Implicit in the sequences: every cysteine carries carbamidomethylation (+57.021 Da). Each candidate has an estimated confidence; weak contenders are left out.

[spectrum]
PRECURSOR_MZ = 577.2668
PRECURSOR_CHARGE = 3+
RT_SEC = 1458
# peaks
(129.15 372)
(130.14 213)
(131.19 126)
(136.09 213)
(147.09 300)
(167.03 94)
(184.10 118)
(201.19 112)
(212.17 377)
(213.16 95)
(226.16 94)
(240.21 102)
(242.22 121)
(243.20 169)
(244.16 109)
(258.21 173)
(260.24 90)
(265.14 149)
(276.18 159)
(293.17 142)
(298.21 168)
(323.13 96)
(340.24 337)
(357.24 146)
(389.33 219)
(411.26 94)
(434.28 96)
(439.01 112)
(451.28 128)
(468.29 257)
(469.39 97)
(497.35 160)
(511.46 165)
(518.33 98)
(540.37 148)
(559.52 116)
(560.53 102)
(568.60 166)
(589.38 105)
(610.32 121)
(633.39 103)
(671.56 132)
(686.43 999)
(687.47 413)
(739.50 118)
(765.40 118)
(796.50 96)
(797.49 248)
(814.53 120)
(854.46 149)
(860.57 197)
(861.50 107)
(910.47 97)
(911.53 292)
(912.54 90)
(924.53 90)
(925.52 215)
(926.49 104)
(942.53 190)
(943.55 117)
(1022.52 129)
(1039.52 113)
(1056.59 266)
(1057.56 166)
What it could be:
#1 [Gln->pyro-Glu]-QRDNLEDDKEDLEK: 0.99
Mods: cyclisation to pyroglutamate on the N-terminus
Formula: C70H112N20O31
Mass error: -1.0 ppm
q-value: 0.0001
Species: Exaiptasia diaphana
Observed mass: 1728.779 Da
What each peak is: 129.15 -> y1-H2O, 147.09 -> y1, 389.33 -> y3, 258.21 -> y2-H2O, 497.35 -> b4, 276.18 -> y2, 854.46 -> b7, 540.37 -> b9-H2O 2+ or y13 3+, 671.56 -> b11 2+, 610.32 -> b5, 739.50 -> b6, 439.01 -> y7 2+, 633.39 -> y5, 240.21 -> a2

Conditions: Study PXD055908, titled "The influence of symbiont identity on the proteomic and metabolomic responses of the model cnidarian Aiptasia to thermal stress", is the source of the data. The sample is from Exaiptasia diaphana. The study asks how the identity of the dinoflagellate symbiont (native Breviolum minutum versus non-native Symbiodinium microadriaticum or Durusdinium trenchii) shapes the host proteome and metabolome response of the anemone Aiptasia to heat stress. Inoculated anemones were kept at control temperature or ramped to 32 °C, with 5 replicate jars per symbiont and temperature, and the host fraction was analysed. Recorded for this sample: material: host tissue fraction (symbionts removed). Cleavage enzyme: trypsin. Acquisition details: instrument Orbitrap Fusion Lumos, fragmentation HCD. Fragments were measured at unit resolution, so match them within 0.5 m/z.